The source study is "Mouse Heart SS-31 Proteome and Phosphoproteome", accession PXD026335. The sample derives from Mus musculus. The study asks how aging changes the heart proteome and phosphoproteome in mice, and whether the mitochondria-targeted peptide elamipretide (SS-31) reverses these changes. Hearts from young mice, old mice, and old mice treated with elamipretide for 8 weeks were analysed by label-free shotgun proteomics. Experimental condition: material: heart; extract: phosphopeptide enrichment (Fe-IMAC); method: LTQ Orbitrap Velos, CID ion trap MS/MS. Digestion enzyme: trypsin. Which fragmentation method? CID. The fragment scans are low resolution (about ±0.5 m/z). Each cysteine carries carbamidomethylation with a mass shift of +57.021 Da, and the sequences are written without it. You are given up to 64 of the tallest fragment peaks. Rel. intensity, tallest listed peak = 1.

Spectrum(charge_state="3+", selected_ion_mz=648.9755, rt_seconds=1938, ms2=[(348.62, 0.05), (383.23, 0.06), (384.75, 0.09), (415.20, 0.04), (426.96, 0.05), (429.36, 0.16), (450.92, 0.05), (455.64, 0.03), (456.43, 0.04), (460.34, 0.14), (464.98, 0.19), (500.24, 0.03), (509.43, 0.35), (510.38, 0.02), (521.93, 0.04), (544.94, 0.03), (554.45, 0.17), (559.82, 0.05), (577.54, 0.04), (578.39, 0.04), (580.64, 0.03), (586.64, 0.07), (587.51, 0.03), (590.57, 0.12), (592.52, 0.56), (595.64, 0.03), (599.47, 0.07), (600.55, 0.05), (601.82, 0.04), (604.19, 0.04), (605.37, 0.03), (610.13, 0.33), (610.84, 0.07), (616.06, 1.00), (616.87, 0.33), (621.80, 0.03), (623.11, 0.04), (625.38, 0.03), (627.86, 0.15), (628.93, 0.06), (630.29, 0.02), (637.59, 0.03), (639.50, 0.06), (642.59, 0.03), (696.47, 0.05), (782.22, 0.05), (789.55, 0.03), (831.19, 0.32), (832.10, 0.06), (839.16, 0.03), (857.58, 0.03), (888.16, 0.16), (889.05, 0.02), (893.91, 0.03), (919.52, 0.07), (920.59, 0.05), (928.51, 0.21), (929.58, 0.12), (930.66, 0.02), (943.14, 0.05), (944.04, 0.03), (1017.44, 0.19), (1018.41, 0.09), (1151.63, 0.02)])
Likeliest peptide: RAVNPTM[Oxidation]AAPGS[Phospho]PSLSHR [90%]
Elemental formula: C77H130N27O28PS
Calculated monoisotopic mass: 1943.9037 Da
Bond coverage: 5 of 17
From protein: Tensin-1 (Tns1, E9Q0S6)
Identified fragments: 599.47 [y5], 696.47 [y6], 1017.44 [y9], 509.43 [y9^2], 544.94 [y10^2], 639.50 [b6], 857.58 [b8], 429.36 [b8^2], 928.51 [b9], 464.98 [b9^2], 919.52 [y9-98], 460.34 [y9-98^2], 1151.63 [b12-98], 384.75 [b7-18^2 or b12-98^3], 929.58 [b9 M+1], 1018.41 [y9 M+1]